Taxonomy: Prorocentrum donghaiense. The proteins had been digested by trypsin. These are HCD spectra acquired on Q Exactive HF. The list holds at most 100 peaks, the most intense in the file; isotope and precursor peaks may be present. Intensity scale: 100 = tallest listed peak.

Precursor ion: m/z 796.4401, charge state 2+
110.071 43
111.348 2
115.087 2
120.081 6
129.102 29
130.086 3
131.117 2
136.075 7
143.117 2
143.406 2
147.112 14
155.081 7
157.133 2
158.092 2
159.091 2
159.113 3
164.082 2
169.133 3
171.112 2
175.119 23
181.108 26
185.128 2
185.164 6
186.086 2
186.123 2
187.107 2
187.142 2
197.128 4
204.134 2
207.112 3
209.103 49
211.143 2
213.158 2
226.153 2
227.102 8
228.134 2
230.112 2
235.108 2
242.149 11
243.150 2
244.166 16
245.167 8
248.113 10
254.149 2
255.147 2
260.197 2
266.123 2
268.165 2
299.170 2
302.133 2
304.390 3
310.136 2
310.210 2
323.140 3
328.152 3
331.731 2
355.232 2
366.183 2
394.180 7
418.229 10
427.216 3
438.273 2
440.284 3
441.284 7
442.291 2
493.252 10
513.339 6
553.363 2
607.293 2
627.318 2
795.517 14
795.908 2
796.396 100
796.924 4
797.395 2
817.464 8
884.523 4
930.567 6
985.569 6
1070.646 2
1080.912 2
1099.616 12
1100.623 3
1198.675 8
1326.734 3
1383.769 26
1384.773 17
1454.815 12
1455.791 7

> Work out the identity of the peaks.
{"175.119": "y1", "884.523": "y9", "985.569": "y10", "1099.616": "y11", "1198.675": "y12", "1326.734": "y14", "1383.769": "y15", "1454.815": "y16", "209.103": "b2", "266.123": "b3", "323.140": "b4", "394.180": "b5", "493.252": "b6", "607.293": "b7", "158.092": "y1-NH3", "441.284": "y4-NH3", "248.113": "b3-H2O", "181.108": "a2", "143.117": "AV-CO internal", "171.112": "AV internal", "186.086": "QG internal", "228.134": "GAV internal", "230.112": "TGA internal", "242.149": "IQ internal", "299.170": "GIQ internal", "110.071": "imm(H)", "243.150": "IQ internal isotope", "442.291": "y4-NH3 isotope", "1100.623": "y11 isotope", "1384.773": "y15 isotope"}

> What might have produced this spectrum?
{"HAGGAVNTGAGIQGLIR": 0.99}

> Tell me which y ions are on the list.
y1, y9, y10, y11, y12, y14, y15 and y16.

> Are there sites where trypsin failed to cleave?
It has none.

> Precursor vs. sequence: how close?
theoretical_mz=796.4368; error=+4.1 ppm.